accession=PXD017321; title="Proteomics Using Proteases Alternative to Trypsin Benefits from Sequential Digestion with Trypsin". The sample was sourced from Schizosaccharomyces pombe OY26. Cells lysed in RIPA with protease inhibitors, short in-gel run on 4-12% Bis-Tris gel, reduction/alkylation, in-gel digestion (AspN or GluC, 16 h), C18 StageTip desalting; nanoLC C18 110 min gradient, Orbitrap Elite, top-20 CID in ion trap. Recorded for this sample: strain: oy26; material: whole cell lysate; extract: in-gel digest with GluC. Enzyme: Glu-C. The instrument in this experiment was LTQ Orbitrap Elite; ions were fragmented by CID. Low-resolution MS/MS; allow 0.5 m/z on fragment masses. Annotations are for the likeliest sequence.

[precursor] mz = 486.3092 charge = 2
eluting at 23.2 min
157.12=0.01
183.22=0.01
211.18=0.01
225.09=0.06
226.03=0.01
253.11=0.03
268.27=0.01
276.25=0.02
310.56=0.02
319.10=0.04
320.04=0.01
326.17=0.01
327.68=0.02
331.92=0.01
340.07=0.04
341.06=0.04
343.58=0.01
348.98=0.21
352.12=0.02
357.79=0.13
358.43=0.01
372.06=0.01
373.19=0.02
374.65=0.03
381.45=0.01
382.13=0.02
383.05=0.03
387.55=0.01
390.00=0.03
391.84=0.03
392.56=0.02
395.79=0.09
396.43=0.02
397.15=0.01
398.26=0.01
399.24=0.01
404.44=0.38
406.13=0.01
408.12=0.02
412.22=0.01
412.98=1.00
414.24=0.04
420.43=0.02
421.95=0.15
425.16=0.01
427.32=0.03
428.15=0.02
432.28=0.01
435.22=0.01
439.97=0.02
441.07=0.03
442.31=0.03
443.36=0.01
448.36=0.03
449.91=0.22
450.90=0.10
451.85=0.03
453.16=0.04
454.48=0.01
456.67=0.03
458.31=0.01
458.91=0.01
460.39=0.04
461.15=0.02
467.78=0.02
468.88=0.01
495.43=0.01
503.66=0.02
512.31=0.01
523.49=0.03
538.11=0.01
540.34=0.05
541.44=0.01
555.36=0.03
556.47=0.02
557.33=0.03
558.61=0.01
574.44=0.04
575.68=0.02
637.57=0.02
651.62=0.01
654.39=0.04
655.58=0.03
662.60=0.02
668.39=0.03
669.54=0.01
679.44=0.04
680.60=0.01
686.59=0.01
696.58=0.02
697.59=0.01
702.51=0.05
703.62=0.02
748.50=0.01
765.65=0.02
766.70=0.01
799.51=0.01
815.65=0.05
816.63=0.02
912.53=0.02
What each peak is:
mz,ion
574.44,y5
702.51,y6
815.65,y7
540.34,b5
348.98,b6(2+)
412.98,b7(2+)
414.24,y3-H2O
557.33,y5-NH3
253.11,b2-NH3
523.49,b5-NH3
679.44,b6-NH3
541.44,b5 13C
680.60,b6-NH3 13C
703.62,y6 13C
816.63,y7 13C
Sequences that fit: {"RLKAARKE": "confident"}
Mods: none
Theoretical neutral mass: 970.6036 Da
Cleavages seen: 6 of 7
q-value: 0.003
Protein: Heat shock protein 104 (hsp104, O94641)
Neutral mass: 970.604 Da